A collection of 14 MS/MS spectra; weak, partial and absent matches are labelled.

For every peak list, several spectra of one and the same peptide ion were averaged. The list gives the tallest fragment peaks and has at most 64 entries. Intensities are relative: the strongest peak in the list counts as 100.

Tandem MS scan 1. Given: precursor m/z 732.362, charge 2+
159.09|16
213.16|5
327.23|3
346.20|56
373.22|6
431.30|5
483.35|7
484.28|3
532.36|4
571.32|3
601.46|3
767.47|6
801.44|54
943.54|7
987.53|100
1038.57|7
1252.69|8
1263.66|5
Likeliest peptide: LSYIWADDPEVR
Est. probability: 0.90
Calculated monoisotopic mass: 1462.7092 Da
Order taken from the database: L1-S2, Y3-I4, A6-R12
Peaks accounted for: 159.09 Imm-W; 346.20 b3-H2O; 483.35 y4-NH3; 801.44 y7; 987.53 y8; 1263.66 y10

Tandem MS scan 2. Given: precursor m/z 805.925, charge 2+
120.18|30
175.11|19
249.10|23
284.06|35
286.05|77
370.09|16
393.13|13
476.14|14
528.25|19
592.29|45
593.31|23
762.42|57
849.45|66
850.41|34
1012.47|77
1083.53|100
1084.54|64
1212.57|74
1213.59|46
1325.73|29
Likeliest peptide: N[+0.9840]GILEAYSGILQGFK
Est. probability: 0.99
Calculated monoisotopic mass: 1609.8352 Da
Order taken from the database: N1-I3, G9-I10, L11-K15
Peaks accounted for: 120.18 Imm-F; 286.05 b3; 528.25 b5; 592.29 y5; 593.31 y5 M+1; 762.42 y7; 849.45 y8; 850.41 y8 M+1; 1012.47 y9; 1083.53 y10; 1084.54 y10 M+1; 1212.57 y11; 1213.59 y11 M+1; 1325.73 y12

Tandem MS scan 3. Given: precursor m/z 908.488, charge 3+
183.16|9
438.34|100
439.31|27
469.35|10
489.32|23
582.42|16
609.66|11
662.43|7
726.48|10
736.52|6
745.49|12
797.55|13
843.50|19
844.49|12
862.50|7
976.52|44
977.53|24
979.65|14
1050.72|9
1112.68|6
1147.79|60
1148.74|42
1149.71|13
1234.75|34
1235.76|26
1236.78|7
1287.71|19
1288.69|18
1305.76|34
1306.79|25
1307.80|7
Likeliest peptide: PVYEATTVDIESLASPASVNLKPPPK
Est. probability: 0.90
Calculated monoisotopic mass: 2722.4429 Da
Order taken from the database: P1-E4, A5-D9, I10-A14, S18-K22, P23-K26
Peaks accounted for: 438.34 y4; 439.31 y4 M+1; 489.32 b4; 662.43 y6-NH3; 736.52 b14-H2O^2; 745.49 b14^2; 843.50 b8-H2O or y24^3; 976.52 b9; 977.53 b9 M+1; 979.65 y9; 1050.72 y10; 1147.79 y11; 1148.74 y11 M+1; 1234.75 y12; 1235.76 y12 M+1; 1287.71 b12-H2O; 1288.69 b12-H2O M+1; 1305.76 y13 or b12

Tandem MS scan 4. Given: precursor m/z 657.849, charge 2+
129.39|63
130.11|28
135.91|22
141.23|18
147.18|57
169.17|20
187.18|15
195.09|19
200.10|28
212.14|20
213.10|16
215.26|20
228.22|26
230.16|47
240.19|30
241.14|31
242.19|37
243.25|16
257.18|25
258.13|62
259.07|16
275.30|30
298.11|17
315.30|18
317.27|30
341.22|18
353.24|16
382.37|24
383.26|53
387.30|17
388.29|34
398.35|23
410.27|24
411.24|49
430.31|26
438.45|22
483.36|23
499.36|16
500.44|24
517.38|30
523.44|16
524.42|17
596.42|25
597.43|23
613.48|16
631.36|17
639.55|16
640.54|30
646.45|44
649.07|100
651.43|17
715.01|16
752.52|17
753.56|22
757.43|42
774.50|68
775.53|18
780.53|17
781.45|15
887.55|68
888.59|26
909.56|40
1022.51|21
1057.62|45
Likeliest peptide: QEGLLQEEIQK
Est. probability: 0.99
Calculated monoisotopic mass: 1313.6827 Da
Order taken from the database: Q1-E2, G3-L4
Peaks accounted for: 130.11 y1-NH3; 147.18 y1; 230.16 a2; 240.19 b2-H2O; 241.14 b2-NH3; 257.18 y2-H2O; 258.13 b2; 275.30 y2; 298.11 b3-NH3; 388.29 y3; 410.27 b4-H2O; 411.24 b4-NH3; 499.36 y4-H2O; 517.38 y4; 523.44 b5-H2O; 524.42 b5-NH3; 646.45 y5; 649.07 p-H2O^2; 651.43 b6-H2O; 774.50 y6; 775.53 y6 M+1; 780.53 b7-H2O; 887.55 y7; 888.59 y7 M+1; 1022.51 b9-H2O; 1057.62 y9

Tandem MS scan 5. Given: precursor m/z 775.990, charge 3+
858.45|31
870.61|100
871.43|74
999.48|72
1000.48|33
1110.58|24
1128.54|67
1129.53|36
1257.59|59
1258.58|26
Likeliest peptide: LM[+15.9949]LNS[+79.9663]DGELEEEQETHAER
Est. probability: 0.85
Calculated monoisotopic mass: 2324.9468 Da
Order taken from the database: L1-L9, Q13-R19
Peaks accounted for: 858.45 b8-H3PO4; 870.61 y7; 999.48 y8; 1000.48 y8 M+1; 1110.58 y9-H2O; 1128.54 y9; 1129.53 y9 M+1; 1257.59 y10; 1258.58 y10 M+1

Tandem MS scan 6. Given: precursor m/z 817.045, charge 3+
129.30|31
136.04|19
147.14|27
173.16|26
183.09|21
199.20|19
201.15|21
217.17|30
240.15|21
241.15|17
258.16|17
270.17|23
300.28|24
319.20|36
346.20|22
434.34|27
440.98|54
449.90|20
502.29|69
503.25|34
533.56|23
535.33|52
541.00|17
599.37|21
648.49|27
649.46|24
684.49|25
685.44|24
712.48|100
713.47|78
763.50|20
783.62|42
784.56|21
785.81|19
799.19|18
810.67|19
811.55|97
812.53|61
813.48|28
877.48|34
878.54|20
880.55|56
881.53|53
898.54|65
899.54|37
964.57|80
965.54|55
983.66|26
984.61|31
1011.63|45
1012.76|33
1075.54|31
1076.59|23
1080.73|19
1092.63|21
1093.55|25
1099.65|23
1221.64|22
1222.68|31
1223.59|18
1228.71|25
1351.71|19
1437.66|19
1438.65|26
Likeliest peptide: RDTEPLVSLSEEQSN[+0.9840]DLTDGDK
Est. probability: 0.70
Other contenders: RDTEPLVSLSEEQ[+0.9840]SNDLTDGDK (confidence 0.25)
The peaks do not settle the modification site.
Peaks accounted for for the leading candidate: 129.30 a1 or y1-H2O; 147.14 y1; 300.28 b5^2; 319.20 y3; 434.34 y4; 449.90 b8^2; 502.29 b4; 535.33 y5; 599.37 b5; 648.49 y6; 684.49 a6; 712.48 b6; 763.50 y7; 811.55 b7; 812.53 b7 M+1; 880.55 b8-H2O; 898.54 b8; 899.54 b8 M+1; 965.54 y9; 983.66 a9; 1011.63 b9; 1012.76 b9 M+1; 1075.54 y10-H2O; 1076.59 y10-H2O M+1; 1080.73 y20-H2O^2 or b10-H2O; 1093.55 y10; 1222.68 y11; 1223.59 y11 M+1; 1351.71 y12; 1438.65 y13

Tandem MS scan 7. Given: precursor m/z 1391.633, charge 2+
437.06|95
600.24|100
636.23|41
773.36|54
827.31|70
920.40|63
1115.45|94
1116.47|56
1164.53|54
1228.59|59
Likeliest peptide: M[+15.9949]M[+15.9949]AANLYIDQIEELM[+15.9949]FELSMWR
Est. probability: 0.30
Other contenders: M[+15.9949]M[+15.9949]AANLYIDQIEELMFELSM[+15.9949]WR (confidence 0.25)
The peaks do not settle the modification site.
Peaks accounted for for the leading candidate: 437.06 b4; 636.23 a6; 827.31 b7; 1115.45 y8; 1116.47 y8 M+1; 1228.59 y9

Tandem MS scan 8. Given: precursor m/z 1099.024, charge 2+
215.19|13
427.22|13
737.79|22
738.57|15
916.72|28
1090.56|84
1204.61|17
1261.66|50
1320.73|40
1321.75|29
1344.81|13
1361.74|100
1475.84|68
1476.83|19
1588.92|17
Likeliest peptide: N[+0.9840]SYDEILTGLGRPGGGEEFGK
Est. probability: 0.90
Calculated monoisotopic mass: 2196.0335 Da
Order taken from the database: N1-Y3, D4-L7, T8-L10, G11-R12, P13-G16, E17-K21
Peaks accounted for: 737.79 y15^2 or b14^2; 916.72 y18^2; 1090.56 y11; 1320.73 b12; 1321.75 b12 M+1; 1344.81 y14-NH3; 1361.74 y14; 1588.92 b16

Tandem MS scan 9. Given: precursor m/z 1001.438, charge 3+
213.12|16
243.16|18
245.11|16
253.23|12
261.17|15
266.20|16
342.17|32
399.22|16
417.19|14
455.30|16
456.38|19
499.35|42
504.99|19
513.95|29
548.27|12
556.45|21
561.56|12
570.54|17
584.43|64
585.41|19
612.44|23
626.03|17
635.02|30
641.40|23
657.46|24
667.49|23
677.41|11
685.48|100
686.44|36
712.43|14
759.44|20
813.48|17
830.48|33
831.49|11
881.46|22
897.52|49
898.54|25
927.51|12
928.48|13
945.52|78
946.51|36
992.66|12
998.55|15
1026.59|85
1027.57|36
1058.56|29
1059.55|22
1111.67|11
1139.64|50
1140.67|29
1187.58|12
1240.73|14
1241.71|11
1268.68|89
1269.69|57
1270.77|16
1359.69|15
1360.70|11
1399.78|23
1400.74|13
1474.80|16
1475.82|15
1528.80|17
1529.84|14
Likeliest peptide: LRGEQTPDELEMEDGDEIDAM[+15.9949]LHQTGG
Est. probability: 0.99
Calculated monoisotopic mass: 3001.2917 Da
Order taken from the database: L1-E4, P7-D8, G15-D16, Q24-G27
Peaks accounted for: 253.23 b2-NH3; 456.38 b4; 499.35 y5; 513.95 b9^2; 556.45 a5; 570.54 b10^2; 584.43 b5; 585.41 b5 M+1; 612.44 y6; 635.02 b11^2; 657.46 a6; 667.49 b6-H2O; 685.48 b6; 686.44 b6 M+1; 759.44 y7; 813.48 y8-NH3 or b14-H2O^2; 830.48 y8; 831.49 y8 M+1; 881.46 b23^3; 897.52 b8; 898.54 b8 M+1; 927.51 y9-H2O; 928.48 y9-NH3; 945.52 y9; 946.51 y9 M+1; 998.55 a9; 1026.59 b9; 1027.57 b9 M+1; 1058.56 y10; 1059.55 y10 M+1; 1139.64 b10; 1140.67 b10 M+1; 1187.58 y11; 1240.73 a11; 1268.68 b11; 1269.69 b11 M+1; 1359.69 y13; 1360.70 y13 M+1; 1399.78 b12; 1400.74 b12 M+1; 1474.80 y14; 1475.82 y14 M+1; 1528.80 b13; 1529.84 b13 M+1

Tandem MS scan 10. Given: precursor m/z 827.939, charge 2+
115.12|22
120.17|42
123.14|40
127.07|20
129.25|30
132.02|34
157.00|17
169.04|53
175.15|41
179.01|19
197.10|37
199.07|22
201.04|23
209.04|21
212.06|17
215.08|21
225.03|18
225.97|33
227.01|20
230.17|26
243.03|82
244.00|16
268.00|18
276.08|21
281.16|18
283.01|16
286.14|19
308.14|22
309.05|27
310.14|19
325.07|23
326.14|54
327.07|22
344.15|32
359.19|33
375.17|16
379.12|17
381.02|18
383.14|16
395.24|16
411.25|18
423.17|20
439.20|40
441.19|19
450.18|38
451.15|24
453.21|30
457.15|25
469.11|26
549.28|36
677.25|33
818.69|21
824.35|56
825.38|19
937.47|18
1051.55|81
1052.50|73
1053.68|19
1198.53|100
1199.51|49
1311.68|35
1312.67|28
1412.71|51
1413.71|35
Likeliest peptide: NQTLFNLFQVFQR
Est. probability: 0.99
Calculated monoisotopic mass: 1653.8627 Da
Order taken from the database: N1-Q2, F11-Q12
Peaks accounted for: 120.17 Imm-F; 157.00 y1-H2O; 175.15 y1; 215.08 a2; 225.03 b2-H2O; 225.97 b2-NH3; 243.03 b2; 286.14 y2-NH3; 326.14 b3-H2O; 344.15 b3; 439.20 b4-H2O; 450.18 y3; 457.15 b4; 549.28 y4; 677.25 y5; 818.69 p-H2O^2; 824.35 y6; 825.38 y6 M+1; 937.47 y7; 1051.55 y8; 1198.53 y9; 1199.51 y9 M+1; 1311.68 y10; 1312.67 y10 M+1; 1412.71 y11; 1413.71 y11 M+1

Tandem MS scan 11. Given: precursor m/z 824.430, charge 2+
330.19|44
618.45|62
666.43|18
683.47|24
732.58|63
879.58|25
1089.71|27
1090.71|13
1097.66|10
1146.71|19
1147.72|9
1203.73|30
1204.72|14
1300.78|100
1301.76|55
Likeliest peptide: PSYPGGPLFNPLGFGK
Est. probability: 0.90
Calculated monoisotopic mass: 1646.8457 Da
Order taken from the database: P1-Y3, P7-L8, F9-N10, P11-K16
Peaks accounted for: 330.19 b3-H2O; 618.45 y6; 732.58 y7 or y14^2; 879.58 y8; 1089.71 y10; 1090.71 y10 M+1; 1146.71 y11; 1147.72 y11 M+1; 1203.73 y12; 1204.72 y12 M+1; 1300.78 y13; 1301.76 y13 M+1

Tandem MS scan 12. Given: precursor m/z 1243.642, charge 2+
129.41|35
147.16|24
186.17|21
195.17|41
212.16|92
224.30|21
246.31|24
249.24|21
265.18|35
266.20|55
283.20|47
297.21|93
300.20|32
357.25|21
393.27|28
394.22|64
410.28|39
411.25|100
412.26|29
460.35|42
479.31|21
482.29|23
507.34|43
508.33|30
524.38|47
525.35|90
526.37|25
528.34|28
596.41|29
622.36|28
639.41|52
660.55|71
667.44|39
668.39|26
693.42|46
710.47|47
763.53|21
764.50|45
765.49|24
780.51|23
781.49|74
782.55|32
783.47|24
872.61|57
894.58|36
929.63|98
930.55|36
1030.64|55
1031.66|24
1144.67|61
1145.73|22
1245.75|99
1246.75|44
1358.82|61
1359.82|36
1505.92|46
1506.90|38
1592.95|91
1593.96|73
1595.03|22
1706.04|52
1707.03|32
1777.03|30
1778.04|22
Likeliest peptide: NPAQLDAALSFLTNTGPDSLDVVK
Est. probability: 0.99
Calculated monoisotopic mass: 2485.2700 Da
Order taken from the database: N1-P2, P17-D18, S19-L20, D21-V22
Peaks accounted for: 147.16 y1; 195.17 b2-NH3; 212.16 b2; 246.31 y2; 265.18 b3-H2O; 266.20 b3-NH3; 283.20 b3; 393.27 b4-H2O; 394.22 b4-NH3; 411.25 b4; 412.26 b4 M+1; 460.35 y4; 507.34 b5-NH3; 524.38 b5; 622.36 b6-NH3; 639.41 b6; 660.55 y6; 693.42 b7-NH3; 710.47 b7; 763.53 b8-H2O; 764.50 b8-NH3; 765.49 b8-NH3 M+1; 781.49 b8; 782.55 b8 M+1; 872.61 y8; 894.58 b9; 929.63 y9; 930.55 y9 M+1; 1030.64 y10; 1031.66 y10 M+1; 1144.67 y11; 1145.73 y11 M+1; 1245.75 y12; 1246.75 y12 M+1; 1358.82 y13; 1359.82 y13 M+1; 1505.92 y14; 1506.90 y14 M+1; 1592.95 y15; 1593.96 y15 M+1; 1706.04 y16; 1707.03 y16 M+1; 1777.03 y17; 1778.04 y17 M+1

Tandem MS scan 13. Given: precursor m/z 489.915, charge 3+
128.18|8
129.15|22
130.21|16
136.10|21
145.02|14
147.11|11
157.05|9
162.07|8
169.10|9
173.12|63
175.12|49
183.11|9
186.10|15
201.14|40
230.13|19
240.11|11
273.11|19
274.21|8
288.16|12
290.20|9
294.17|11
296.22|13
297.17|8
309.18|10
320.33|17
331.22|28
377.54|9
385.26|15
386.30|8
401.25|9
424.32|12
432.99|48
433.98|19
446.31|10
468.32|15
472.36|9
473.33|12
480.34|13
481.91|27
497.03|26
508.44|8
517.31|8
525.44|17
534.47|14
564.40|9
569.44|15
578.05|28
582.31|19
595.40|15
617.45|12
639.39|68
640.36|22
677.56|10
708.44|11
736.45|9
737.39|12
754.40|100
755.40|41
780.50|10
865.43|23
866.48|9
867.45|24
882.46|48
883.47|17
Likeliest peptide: LSISGQQN[+0.9840]GGGHGVR
Est. probability: 0.99
Calculated monoisotopic mass: 1466.7226 Da
Order taken from the database: L1-S2, G5-Q6
Peaks accounted for: 173.12 a2; 175.12 y1; 183.11 b2-H2O; 201.14 b2; 274.21 y2; 296.22 b3-H2O; 320.33 y7^2; 331.22 y3; 401.25 b4; 468.32 y4; 472.36 b10^2; 508.44 y5-NH3; 534.47 y11^2; 578.05 y12^2; 582.31 y6; 639.39 y7; 640.36 y7 M+1; 754.40 y8; 755.40 y8 M+1; 882.46 y9; 883.47 y9 M+1

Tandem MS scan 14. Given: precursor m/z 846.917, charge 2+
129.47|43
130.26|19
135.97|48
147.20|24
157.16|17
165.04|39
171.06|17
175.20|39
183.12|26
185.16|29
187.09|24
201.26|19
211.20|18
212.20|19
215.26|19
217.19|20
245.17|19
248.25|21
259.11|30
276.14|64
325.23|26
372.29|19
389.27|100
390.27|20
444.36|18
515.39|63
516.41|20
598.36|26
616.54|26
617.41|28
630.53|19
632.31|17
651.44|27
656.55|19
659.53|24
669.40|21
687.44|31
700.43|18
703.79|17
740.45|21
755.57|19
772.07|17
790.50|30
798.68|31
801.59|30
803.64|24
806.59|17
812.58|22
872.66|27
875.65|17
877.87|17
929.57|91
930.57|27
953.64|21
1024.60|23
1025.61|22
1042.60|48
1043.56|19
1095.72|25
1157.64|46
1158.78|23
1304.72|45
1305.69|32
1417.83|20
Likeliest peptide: M[+15.9949]QLFDLGANGDGPLTK
Est. probability: 0.99
Calculated monoisotopic mass: 1691.8189 Da
Order taken from the database: M1-Q2, G12-L14
Peaks accounted for: 147.20 y1; 248.25 y2; 259.11 b2-NH3; 276.14 b2; 372.29 b3-NH3; 389.27 b3; 390.27 b3 M+1; 515.39 y5; 516.41 y5 M+1; 630.53 y6; 651.44 b5; 669.40 y7-H2O; 687.44 y7; 801.59 y8; 872.66 y9; 929.57 y10; 930.57 y10 M+1; 1024.60 y11-H2O; 1042.60 y11; 1043.56 y11 M+1; 1157.64 y12; 1158.78 y12 M+1; 1304.72 y13; 1305.69 y13 M+1; 1417.83 y14

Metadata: Biological source: Zea mays. Frag. method: HCD. Fragment m/z values are accurate only to about 0.5.